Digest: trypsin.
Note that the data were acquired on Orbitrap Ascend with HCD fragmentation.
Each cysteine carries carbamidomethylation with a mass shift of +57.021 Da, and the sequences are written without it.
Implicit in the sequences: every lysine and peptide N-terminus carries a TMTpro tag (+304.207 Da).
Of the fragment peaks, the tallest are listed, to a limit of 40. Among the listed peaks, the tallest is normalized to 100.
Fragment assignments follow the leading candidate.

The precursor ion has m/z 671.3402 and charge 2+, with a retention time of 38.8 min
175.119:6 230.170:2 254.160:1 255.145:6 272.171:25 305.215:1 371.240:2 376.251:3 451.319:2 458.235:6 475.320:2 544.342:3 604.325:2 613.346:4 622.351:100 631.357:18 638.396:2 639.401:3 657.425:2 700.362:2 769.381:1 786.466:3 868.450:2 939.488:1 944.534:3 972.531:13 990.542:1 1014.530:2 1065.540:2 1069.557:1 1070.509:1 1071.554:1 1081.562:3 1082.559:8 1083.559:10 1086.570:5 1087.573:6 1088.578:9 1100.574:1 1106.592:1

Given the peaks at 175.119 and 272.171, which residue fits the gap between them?
A difference of 97.052 is observed; it matches proline (P), residue mass 97.053.

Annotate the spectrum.
mz,ion
622.35,precursor-H3PO4(2+)
272.17,y2
972.53,b7-H3PO4
255.15,y2-NH3
175.12,y1
458.24,y4
544.34,b3-H3PO4
376.25,b1
786.47,b5-H3PO4
868.45,y8-H3PO4
700.36,y6
475.32,b2
657.43,b4-H3PO4
305.22,intact tag
1070.51,b7
769.38,y7-H3PO4
254.16,y2-H2O

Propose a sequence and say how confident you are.
AVS(ph)LEGEPR, probability 99%